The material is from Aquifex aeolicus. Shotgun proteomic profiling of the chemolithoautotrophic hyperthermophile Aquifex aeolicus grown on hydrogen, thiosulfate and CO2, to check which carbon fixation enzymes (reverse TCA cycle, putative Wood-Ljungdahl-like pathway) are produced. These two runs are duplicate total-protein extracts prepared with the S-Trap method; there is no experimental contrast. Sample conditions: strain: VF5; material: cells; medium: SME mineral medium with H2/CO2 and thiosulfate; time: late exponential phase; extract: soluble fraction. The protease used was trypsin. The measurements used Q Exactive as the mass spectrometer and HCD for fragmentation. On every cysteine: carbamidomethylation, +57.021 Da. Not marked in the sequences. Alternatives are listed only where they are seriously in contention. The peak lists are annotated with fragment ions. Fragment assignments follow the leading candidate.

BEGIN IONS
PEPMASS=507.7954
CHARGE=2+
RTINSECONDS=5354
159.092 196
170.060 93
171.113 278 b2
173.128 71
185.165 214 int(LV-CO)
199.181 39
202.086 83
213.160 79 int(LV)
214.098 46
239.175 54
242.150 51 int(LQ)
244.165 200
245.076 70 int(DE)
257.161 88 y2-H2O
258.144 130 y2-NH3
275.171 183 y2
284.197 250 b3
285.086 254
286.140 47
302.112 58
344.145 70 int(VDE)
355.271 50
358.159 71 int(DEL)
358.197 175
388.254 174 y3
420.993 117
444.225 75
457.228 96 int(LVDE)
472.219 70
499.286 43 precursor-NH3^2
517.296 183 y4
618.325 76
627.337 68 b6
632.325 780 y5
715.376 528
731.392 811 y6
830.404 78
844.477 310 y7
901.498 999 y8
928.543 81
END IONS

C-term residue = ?
Lysine, written K.

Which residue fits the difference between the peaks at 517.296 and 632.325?
The gap equals 115.029 and corresponds to aspartate (D), which has a residue mass of 115.027.

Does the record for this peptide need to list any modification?
The answer is no.

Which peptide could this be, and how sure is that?
LGLVDELQK, probability 0.99

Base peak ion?
What appears at m/z 901.498 is y8, namely the last 8 residues (GLVDELQK), charge 1+.

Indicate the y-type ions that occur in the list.
y2, y3, y4, y5, y6, y7 and y8.